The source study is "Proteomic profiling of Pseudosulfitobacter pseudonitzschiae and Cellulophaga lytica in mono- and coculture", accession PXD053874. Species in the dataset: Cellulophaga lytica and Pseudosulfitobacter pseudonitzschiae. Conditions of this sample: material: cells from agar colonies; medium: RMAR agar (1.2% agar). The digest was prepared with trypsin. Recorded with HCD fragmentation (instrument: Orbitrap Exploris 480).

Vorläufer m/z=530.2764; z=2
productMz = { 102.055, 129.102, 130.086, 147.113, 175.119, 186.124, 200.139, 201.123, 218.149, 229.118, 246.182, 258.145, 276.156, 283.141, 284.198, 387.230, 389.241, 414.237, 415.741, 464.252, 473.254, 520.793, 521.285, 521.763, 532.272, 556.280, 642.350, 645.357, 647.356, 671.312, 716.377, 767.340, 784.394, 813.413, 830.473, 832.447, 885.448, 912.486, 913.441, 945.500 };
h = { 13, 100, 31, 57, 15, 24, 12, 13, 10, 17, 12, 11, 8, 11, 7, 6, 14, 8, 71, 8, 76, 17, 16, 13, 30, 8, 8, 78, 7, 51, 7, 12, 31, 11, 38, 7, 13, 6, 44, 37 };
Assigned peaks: 147.113 [y1] | 276.156 [y2] | 389.241 [y3] | 945.500 [y8] | 473.254 [y8^2] | 556.280 [b5] | 671.312 [b6] | 784.394 [b7] | 913.441 [b8] | 129.102 [y1-18] | 130.086 [y1-17] | 258.145 [y2-18] | 464.252 [y8-18^2] | 200.139 [a2] | 885.448 [a8] | 521.763 [precursor-17^2] | 102.055 [E immonium]
Possible sequences:
1. NLRGDDLEK: 99%
Molecular formula: C43H74N14O17 | Organism: Cellulophaga lytica
Likely co-fragmented peptide: IDGKLDGNVK, charge 2, m/z 529.80; its peaks: 229.118 [b2] | 246.182 [y2] | 414.237 [b4] | 532.272 [y5] | 642.350 [b6] | 645.357 [y6] | 813.413 [b8] | 830.473 [y8]